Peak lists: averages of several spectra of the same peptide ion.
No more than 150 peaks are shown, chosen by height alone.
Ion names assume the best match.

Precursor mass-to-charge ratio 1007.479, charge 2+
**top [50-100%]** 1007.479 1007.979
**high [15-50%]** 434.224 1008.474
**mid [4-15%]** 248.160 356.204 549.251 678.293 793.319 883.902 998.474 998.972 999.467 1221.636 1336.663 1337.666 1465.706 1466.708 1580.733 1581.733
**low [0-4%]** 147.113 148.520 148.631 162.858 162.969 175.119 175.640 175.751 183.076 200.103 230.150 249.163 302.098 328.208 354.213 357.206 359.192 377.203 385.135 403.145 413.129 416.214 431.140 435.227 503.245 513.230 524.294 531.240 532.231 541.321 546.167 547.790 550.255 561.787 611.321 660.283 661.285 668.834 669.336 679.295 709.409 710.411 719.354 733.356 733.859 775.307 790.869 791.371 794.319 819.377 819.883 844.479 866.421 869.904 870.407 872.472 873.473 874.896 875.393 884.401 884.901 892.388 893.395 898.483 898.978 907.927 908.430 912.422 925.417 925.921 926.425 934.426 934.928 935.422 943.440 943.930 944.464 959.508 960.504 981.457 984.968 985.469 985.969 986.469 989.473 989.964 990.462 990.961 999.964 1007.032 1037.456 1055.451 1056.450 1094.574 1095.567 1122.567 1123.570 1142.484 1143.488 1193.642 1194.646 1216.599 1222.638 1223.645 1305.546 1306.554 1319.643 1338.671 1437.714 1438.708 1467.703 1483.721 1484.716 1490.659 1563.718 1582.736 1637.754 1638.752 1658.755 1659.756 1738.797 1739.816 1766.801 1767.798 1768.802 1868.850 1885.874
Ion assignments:
mz,ion
147.113,y1 +K
248.160,y2 +T
377.203,y3 +E
434.224,y4 +G
1490.659,y12
1658.755,y14 +PA
907.927,y15^2 +R
200.103,b2 +AQ
356.204,b3 +R
524.294,b5 +PA
1580.733,b13
790.869,b13^2
1637.754,b14 +G
819.377,b14^2
1766.801,b15 +E
883.902,b15^2
934.426,b16^2 +T
230.150,y2-H2O
359.192,y3-H2O
416.214,y4-H2O
531.240,y5-NH3
660.283,y6-NH3
775.307,y7-NH3
183.076,b2-NH3
1319.643,b11-H2O
1563.718,b13-NH3
874.896,b15-H2O^2
875.393,b15-NH3^2
925.417,b16-H2O^2
328.208,a3
1738.797,a15
998.474,precursor-H2O^2
1007.479,precursor^2
513.230,int(YSYV)
249.163,y2 isotope
357.206,b3 isotope
435.227,y4 isotope
661.285,y6-NH3 isotope
791.371,b13^2 isotope
819.883,b14^2 isotope
884.401,b15^2 isotope
884.901,b15^2 2nd isotope
908.430,y15^2 isotope
925.921,b16-H2O^2 isotope
926.425,b16-H2O^2 2nd isotope
934.928,b16^2 isotope
935.422,b16^2 2nd isotope
998.972,precursor-H2O^2 isotope
999.467,precursor-H2O^2 2nd isotope
999.964,precursor-H2O^2 3rd isotope
1007.979,precursor^2 isotope
1008.474,precursor^2 2nd isotope
1581.733,b13 isotope
1582.736,b13 2nd isotope
1638.752,b14 isotope
1659.756,y14 isotope
1739.816,a15 isotope
1767.798,b15 isotope
1768.802,b15 2nd isotope
Ranking:
1. AQRPAK[Carboxymethyl]YSYVDENGETK, 0.90
Theoretical neutral mass: 2012.9439 Da | Matched intensity: 73% | Backbone bonds with an ion: 7 of 16 | Protein: DNA-binding protein H-NS (hns, P0ACF8) | Location: 91-107 | Species: Escherichia coli

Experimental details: The material is from Escherichia coli. Fragmented using HCD.